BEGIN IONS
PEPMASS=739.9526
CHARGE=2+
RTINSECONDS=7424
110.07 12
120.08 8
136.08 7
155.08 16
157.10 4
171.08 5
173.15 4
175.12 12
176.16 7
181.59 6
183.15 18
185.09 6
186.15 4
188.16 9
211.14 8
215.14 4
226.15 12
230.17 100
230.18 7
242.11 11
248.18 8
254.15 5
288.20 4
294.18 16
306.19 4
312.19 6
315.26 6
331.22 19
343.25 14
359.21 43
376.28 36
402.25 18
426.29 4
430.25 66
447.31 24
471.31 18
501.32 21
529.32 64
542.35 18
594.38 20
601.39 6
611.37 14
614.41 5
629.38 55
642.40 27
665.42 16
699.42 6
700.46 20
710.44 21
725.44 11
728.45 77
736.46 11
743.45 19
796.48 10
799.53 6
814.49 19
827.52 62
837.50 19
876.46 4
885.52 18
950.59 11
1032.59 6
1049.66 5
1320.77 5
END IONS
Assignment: [TMT6plex]-EAVITAAFAK[TMT6plex]
Estimated confidence: very strong, 99%
Modified residues: a TMT 6/10/11-plex tag on the N-terminus and a TMT 6/10/11-plex tag on K10; Intensity explained: 53%; Cleavages seen: 9 of 9; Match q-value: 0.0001; Precursor neutral mass: 1477.891 Da; Order not shown by the fragments: none
Peak identities: 230.17 = tag ion | 430.25 = b(2) | 529.32 = b(3) | 359.21 = b(1) | 376.28 = y(1) | 642.40 = b(4) | 447.31 = y(2) | 501.32 = a(3) | 594.38 = y(3) | 743.45 = b(5) | 331.22 = a(1) | 814.49 = b(6) | 837.50 = y(6) | 885.52 = b(7) | 402.25 = a(2) | 665.42 = y(4) | 736.46 = y(5) | 950.59 = y(7) | 725.44 = b(5)-H2O | 796.48 = b(6)-H2O | 120.08 = imm(F) | 1032.59 = b(8) | 614.41 = a(4) | 1049.66 = y(8) | 215.14 = internal-IT

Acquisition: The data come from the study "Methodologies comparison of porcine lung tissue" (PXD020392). The sample is from Sus scrofa domesticus. enzyme=trypsin. Run on Orbitrap Fusion Lumos, fragmented with HCD.